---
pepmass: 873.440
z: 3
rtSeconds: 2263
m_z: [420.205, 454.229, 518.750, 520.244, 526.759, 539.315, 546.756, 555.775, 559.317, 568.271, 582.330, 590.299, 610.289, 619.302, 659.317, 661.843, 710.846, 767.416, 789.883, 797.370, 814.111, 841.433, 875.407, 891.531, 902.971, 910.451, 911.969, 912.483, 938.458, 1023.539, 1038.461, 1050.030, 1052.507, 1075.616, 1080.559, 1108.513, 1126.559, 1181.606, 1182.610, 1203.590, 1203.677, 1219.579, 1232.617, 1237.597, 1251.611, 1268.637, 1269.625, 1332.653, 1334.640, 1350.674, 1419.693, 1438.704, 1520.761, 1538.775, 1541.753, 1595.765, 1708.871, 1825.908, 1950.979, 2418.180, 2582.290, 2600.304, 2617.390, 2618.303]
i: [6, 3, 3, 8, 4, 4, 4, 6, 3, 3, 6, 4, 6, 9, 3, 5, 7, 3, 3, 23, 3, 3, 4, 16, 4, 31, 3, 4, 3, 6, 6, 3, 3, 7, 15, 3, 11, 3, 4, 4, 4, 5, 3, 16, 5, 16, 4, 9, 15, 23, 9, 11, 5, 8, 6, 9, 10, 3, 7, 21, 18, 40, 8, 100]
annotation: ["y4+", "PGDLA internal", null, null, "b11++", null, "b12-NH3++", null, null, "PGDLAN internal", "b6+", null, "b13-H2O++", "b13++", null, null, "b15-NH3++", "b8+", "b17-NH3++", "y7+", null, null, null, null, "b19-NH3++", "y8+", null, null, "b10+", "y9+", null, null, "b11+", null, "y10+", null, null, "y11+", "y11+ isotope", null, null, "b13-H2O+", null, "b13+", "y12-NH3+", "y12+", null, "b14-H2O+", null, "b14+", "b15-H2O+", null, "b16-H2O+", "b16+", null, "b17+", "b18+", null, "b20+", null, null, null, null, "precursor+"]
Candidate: AKPGDLANNGNGQISTGIIEFTTDGK
ID confidence: firm, 99%
Close rivals: n/a
Modifications: none; Share of listed intensity explained: 61%; Bonds covered: 13 of 25; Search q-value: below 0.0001; Protein: Flagellar hook protein FlgE (flgE, P35806); Protein positions: 366-391; Order not fixed by the main ion series: A1-L6, A7-N8, N9-G10, G12-Q13, F21-T22, T23-K26

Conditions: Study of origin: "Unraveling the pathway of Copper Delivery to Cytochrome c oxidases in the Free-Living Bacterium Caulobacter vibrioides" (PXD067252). This sample is of Caulobacter vibrioides NA1000 origin. Digestion enzyme: trypsin. Run on timsTOF Pro.